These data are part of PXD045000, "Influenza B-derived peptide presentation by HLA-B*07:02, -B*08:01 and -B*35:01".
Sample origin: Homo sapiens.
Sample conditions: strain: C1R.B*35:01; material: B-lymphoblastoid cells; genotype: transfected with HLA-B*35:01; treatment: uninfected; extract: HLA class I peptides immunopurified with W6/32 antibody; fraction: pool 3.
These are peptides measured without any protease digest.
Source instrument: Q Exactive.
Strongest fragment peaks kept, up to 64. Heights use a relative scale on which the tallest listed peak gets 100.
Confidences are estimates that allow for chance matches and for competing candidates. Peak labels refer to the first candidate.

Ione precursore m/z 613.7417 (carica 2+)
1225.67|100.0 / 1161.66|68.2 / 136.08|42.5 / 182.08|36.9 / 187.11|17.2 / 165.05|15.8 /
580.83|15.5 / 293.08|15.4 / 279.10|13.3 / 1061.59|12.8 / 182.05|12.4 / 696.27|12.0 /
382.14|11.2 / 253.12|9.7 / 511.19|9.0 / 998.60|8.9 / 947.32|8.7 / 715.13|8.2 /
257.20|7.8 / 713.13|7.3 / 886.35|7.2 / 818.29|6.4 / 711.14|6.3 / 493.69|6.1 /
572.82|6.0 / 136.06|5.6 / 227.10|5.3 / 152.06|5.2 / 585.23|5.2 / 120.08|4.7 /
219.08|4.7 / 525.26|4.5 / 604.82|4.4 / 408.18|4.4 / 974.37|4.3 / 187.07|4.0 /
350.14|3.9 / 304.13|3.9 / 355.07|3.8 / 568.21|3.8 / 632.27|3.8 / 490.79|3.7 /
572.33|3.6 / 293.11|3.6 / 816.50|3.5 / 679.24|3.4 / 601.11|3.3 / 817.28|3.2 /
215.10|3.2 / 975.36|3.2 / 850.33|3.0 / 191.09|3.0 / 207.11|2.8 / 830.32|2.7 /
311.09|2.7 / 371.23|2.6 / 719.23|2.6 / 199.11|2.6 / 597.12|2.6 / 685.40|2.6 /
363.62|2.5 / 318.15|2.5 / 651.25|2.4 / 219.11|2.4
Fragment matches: {"immonium Y": 136.08, "y1": 182.08, "a2": 191.09, "b2": 219.08, "y2": 253.12, "b3-CH4SO": 318.15, "y3-H2O": 350.14, "b3": 382.14, "b4": 511.19, "b5": 568.21, "b6-CH4SO": 632.27, "b6-NH3": 679.24, "b6": 696.27}
Best hit: M[+15.9949]AYEGQYDAY, 99%
Modified residues: oxidation on M1; Chemical formula: C54H71N11O20S; Monoisotopic mass: 1225.4598 Da; Error: +7.4 ppm; Backbone bonds with an ion: 7 of 9; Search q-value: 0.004; Source protein: A-kinase anchor protein 8-like (AKAP8L, Q9ULX6); Position in protein: 155-164; Taxon: Homo sapiens; Observed mass: 1225.469 Da